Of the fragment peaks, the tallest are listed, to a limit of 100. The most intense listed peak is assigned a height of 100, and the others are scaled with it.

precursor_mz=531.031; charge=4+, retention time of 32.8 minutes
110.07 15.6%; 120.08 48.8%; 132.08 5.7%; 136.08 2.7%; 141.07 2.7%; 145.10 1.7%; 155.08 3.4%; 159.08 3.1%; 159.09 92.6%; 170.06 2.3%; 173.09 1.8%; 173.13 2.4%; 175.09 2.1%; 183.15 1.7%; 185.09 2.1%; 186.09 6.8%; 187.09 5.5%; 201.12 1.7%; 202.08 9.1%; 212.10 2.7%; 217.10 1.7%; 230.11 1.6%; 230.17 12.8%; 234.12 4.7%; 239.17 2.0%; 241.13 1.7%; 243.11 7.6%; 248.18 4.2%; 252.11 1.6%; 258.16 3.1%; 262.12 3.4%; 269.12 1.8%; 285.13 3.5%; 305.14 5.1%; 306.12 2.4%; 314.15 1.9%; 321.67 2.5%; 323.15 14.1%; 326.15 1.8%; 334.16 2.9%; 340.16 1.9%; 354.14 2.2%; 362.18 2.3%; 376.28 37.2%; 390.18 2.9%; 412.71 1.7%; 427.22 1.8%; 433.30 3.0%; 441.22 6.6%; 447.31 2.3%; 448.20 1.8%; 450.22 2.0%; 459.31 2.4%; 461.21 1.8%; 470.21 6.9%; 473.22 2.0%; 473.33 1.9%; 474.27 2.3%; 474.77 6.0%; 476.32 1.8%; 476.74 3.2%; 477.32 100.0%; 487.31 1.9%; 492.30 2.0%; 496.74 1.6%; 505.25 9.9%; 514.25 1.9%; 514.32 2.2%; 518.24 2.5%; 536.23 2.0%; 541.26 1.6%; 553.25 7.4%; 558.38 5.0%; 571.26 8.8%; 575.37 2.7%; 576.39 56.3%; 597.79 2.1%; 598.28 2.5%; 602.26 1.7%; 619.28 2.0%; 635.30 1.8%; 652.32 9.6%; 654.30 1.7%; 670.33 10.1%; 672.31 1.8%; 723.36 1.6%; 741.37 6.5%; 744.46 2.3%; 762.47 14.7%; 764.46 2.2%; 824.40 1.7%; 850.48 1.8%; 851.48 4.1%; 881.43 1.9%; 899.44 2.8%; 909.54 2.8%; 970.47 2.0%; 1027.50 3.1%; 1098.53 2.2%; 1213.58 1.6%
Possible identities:
- ANHFTVATGAGANFWVTK[+229.1629] (confidence 99%)
Mods: a TMT 6/10/11-plex tag on K18
Calculated mass: 2120.1006 Da
Matched intensity: 84%
Bonds covered: 15 of 17
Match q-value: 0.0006
Protein: OmpA family protein (EU348_11990, A0A411DNB2)
Residues: 176-193
Observed mass: 2120.095 Da
Peaks accounted for:
| m/z | ion |
|---|---|
| 110.07 | H immonium |
| 120.08 | F immonium |
| 141.07 | internal TG-H2O |
| 145.10 | internal AT-CO |
| 155.08 | internal AT-H2O |
| 159.08 | internal TG |
| 159.09 | W immonium |
| 173.09 | internal AT |
| 173.13 | internal TV-CO |
| 186.09 | b2 |
| 201.12 | internal TV |
| 212.10 | internal ATG-H2O |
| 230.11 | internal ATG |
| 230.17 | whole tag |
| 234.12 | internal NF-CO |
| 239.17 | y2++ |
| 243.11 | internal GAN |
| 252.11 | internal NH |
| 262.12 | internal NF |
| 285.13 | internal HF |
| 305.14 | b3-H2O |
| 306.12 | b3-NH3 |
| 314.15 | internal AGAN |
| 323.15 | b3 |
| 334.16 | internal FW |
| 362.18 | b7-H2O++ |
| 376.28 | y1 |
| 390.18 | internal GANF |
| 412.71 | b8-H2O++ |
| 441.22 | b9-H2O++ |
| 448.20 | internal NFW |
| 450.22 | b9++ |
| 459.31 | y2-H2O |
| 470.21 | b4 |
| 476.74 | b10-H2O++ |
| 477.32 | y2 |
| 505.25 | b11-H2O++ |
| 514.25 | b11++ |
| 541.26 | b12-NH3++ |
| 553.25 | b5-H2O |
| 558.38 | y3-H2O |
| 571.26 | b5 |
| 576.39 | y3 |
| 597.79 | b13-H2O++ |
| 598.28 | b13-NH3++ |
| 652.32 | b6-H2O |
| 670.33 | b6 |
| 723.36 | b7-H2O |
| 741.37 | b7 |
| 744.46 | y4-H2O |
| 762.47 | y4 |
| 824.40 | b8-H2O |
| 881.43 | b9-H2O |
| 899.44 | b9 |
| 909.54 | y5 |
| 970.47 | b10 |
| 1027.50 | b11 |
| 1098.53 | b12 |

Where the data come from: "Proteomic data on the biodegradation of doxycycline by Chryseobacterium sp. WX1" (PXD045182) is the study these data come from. Biological source: Chryseobacterium sp. P567. Recorded for this sample: strain: WX1; material: cells; time: 24 h; medium: doxycycline degradation medium. Cleavage enzyme: trypsin. Setup: Orbitrap Exploris 480, HCD.